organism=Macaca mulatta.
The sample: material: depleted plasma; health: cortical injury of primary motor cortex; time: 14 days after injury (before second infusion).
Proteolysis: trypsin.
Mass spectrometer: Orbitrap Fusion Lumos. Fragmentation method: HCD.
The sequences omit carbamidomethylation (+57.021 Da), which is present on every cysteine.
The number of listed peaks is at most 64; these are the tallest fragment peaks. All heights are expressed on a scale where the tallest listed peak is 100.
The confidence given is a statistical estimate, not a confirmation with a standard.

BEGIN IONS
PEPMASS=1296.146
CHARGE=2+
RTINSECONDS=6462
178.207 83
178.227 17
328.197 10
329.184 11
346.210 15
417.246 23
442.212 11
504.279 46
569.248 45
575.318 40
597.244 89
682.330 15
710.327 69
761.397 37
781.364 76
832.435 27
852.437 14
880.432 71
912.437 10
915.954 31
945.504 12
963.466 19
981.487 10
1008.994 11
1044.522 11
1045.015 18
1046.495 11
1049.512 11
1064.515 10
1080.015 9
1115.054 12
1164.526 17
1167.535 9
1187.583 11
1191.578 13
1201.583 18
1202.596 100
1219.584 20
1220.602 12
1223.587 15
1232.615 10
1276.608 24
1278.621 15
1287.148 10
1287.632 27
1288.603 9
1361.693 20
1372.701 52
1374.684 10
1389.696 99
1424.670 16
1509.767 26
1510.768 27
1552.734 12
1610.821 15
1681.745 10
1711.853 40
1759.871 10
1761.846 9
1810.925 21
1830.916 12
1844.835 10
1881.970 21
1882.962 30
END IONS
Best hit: (-17.03)-QYQGHLAVTTHGLPCLAWASAQAK (prob. 99%)
Modifications: cyclisation to pyroglutamate on the N-terminus; Intensity explained: 80%; Backbone bonds with an ion: 16 of 23
Assignments:
y3-18: 328.197
y3-17: 329.184
y3: 346.210
y4: 417.246
PCLA internal: 442.212
y5: 504.279
a5: 569.248
y6: 575.318
b5: 597.244
a6: 682.330
b6: 710.327
y7: 761.397
b7: 781.364
y8: 832.435
a8: 852.437
b8: 880.432
b17^2+: 915.954
b9-18: 963.466
b9: 981.487
b18^2+: 1008.994
b19^2+: 1044.522
b19^2+ isotope: 1045.015
b10-18: 1064.515
b22^2+: 1187.583
b11-18: 1201.583
y11: 1202.596
b11: 1219.584
b12: 1276.608
precursor-18^2+: 1287.148
precursor-17^2+: 1287.632
a13: 1361.693
y13: 1372.701
b13: 1389.696
y14: 1509.767
y14 isotope: 1510.768
y15: 1610.821
y16: 1711.853
b16: 1759.871
y17: 1810.925
b17: 1830.916
y18: 1881.970
y18 isotope: 1882.962